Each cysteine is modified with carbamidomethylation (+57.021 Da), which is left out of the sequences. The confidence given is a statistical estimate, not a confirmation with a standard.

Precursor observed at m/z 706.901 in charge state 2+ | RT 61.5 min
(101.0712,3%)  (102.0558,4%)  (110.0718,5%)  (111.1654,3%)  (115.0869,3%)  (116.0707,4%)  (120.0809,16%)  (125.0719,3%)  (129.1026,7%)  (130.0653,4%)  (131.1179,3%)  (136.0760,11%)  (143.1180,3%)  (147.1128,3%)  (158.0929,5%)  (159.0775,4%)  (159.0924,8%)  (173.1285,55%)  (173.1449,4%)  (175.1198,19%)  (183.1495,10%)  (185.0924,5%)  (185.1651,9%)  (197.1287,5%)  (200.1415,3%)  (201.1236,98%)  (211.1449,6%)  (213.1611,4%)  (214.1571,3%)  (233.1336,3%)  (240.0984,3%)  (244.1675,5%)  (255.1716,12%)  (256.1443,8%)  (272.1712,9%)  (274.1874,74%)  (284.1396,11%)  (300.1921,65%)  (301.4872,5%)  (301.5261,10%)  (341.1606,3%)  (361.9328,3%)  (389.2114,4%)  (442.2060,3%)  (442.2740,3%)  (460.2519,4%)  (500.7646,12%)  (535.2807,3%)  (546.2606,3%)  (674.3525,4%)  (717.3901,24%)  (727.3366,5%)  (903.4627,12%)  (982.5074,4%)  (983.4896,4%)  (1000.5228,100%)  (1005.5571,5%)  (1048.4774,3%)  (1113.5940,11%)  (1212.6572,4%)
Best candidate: SIVLPWGTVADVR (confidence 99%)
Mods: none | Formula: C65H105N17O18 | Intensity explained: 75% | Bond coverage: 9 of 12 | Order not shown by the fragments: S1-I2, G7-V9
Interpreted peaks: 1000.52 is y9+; 201.12 is b2+; 274.19 is y2+; 300.19 is b3+; 173.13 is a2+; 717.39 is y7+; 175.12 is y1+; 903.46 is y8+; 500.76 is y9++; 284.14 is PW internal; 183.15 is LP-CO internal; 185.17 is IV-CO internal; 159.09 is immonium W; 256.14 is PW-CO internal; 211.14 is LP internal; 158.09 is y1-NH3+; 982.51 is y9-H2O+; 213.16 is IV internal; 460.25 is y4+; 983.49 is y9-NH3+; 389.21 is y3+; 159.08 is GT internal; 442.21 is PWGT internal; 341.16 is PWG internal

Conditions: Sample: Streptomyces peucetius subsp. caesius. The peptides result from digestion with trypsin. The mass spectrometer used was Q Exactive HF, with HCD as the fragmentation method.